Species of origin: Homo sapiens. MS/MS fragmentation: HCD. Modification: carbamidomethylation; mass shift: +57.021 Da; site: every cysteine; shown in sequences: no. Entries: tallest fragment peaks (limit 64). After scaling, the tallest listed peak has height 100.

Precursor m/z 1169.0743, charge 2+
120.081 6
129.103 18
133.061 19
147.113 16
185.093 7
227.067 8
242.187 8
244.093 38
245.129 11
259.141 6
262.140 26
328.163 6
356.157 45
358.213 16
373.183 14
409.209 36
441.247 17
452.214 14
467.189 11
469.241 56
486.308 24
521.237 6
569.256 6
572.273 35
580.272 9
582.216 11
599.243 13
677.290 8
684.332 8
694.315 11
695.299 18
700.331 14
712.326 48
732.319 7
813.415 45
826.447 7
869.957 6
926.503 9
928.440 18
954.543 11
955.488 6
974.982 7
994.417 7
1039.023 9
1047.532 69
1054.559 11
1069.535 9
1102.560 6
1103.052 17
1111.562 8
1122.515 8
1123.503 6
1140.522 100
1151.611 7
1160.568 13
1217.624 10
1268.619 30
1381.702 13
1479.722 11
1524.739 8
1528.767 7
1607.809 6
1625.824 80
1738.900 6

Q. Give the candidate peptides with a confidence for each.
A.
1. DQPSGNLPFLKPDDIQYFDK: very strong

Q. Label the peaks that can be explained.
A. {"1140.522": "y9", "1625.824": "y13", "1047.532": "y18++", "469.241": "int(PSGNL)", "712.326": "b7", "813.415": "y6", "356.157": "int(PSGN)", "244.093": "b2", "409.209": "y3", "572.273": "y4", "1268.619": "y10", "262.140": "y2", "486.308": "int(PFLK)", "928.440": "y7", "129.103": "y1-H2O", "695.299": "b7-NH3", "1103.052": "y19-NH3++", "147.113": "y1", "358.213": "int(LPF)", "700.331": "y5", "1160.568": "precursor-NH3++", "1381.702": "y11", "599.243": "b6", "245.129": "int(PF)", "467.189": "b5-H2O", "694.315": "b7-H2O", "582.216": "b6-NH3", "1039.023": "y18-NH3++", "1069.535": "b10", "1524.739": "b14", "1111.562": "y19++", "227.067": "b2-NH3", "1122.515": "y9-H2O", "684.332": "a7", "242.187": "int(LK)", "185.093": "int(PS)", "1528.767": "y12", "732.319": "int(PDDIQY)", "1123.503": "y9-NH3", "1102.560": "y19-H2O++", "120.081": "immonium F", "869.957": "y14++", "955.488": "y16++", "569.256": "int(PDDIQ)", "1738.900": "y14", "1607.809": "y13-H2O"}